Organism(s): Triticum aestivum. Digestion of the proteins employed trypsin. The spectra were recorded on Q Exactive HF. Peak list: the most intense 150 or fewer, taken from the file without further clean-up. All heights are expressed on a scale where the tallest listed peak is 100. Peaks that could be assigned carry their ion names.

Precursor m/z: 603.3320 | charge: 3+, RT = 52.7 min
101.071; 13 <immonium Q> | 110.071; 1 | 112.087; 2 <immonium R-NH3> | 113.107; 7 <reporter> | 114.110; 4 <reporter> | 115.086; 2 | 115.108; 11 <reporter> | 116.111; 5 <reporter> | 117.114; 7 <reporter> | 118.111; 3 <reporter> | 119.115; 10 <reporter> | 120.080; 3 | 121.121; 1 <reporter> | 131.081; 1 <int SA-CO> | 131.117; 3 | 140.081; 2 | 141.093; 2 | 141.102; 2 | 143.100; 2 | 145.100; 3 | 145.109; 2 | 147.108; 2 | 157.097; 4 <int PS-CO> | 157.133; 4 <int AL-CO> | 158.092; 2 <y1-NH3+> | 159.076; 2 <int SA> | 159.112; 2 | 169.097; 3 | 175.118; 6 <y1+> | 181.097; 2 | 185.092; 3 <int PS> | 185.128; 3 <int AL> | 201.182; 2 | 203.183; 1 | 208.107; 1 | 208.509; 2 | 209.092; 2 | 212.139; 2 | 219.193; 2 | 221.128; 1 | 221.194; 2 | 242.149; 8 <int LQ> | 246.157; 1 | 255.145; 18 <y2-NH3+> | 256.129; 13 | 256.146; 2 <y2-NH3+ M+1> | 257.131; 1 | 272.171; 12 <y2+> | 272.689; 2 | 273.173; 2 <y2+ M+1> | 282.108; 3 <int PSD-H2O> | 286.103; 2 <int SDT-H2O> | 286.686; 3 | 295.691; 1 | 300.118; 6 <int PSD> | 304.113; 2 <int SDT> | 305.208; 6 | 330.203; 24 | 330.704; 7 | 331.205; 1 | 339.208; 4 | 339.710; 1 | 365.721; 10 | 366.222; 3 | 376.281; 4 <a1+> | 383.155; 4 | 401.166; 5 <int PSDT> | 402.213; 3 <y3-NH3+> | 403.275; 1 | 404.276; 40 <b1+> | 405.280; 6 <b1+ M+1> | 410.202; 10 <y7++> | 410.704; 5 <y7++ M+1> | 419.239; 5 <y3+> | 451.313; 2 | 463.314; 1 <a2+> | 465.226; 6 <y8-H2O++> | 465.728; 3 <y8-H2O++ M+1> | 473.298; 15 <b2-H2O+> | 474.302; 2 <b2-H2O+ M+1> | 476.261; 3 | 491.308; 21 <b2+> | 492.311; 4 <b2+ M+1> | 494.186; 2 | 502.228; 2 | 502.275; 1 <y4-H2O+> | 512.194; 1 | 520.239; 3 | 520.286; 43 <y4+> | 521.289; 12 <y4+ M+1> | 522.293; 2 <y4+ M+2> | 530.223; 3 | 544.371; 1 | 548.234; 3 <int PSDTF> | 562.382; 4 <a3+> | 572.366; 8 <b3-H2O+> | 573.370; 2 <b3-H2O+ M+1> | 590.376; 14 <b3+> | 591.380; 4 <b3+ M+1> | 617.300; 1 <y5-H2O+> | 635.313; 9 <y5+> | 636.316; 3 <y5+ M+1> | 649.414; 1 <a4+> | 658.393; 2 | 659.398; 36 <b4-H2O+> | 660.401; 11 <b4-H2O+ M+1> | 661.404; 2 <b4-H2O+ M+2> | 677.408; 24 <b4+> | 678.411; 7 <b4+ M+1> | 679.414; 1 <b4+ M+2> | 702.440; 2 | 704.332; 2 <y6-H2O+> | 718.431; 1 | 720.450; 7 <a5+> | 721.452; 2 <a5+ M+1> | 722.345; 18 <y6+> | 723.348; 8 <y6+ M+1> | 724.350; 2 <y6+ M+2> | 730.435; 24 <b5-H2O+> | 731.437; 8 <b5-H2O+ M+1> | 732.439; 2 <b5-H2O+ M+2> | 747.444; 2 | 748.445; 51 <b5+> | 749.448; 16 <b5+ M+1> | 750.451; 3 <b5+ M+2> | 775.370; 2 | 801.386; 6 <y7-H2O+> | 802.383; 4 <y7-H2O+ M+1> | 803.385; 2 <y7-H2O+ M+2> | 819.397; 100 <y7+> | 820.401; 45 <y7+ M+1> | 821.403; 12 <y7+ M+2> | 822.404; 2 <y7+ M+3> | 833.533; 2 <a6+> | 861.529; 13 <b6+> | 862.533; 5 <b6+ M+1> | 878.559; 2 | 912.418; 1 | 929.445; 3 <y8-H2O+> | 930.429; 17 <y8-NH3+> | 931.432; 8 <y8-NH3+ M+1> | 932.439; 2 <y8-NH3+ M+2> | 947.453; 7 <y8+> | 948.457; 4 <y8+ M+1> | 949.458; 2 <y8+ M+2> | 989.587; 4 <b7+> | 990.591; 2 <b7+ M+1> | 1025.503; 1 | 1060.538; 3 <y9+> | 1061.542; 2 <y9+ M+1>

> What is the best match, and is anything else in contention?
[+304.2054]-VSVSALQPSDTFPR
Certainty: high, 99%

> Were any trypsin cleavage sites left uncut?
Zero missed sites.

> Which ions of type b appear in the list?
b1, b2, b3, b4, b5, b6 and b7.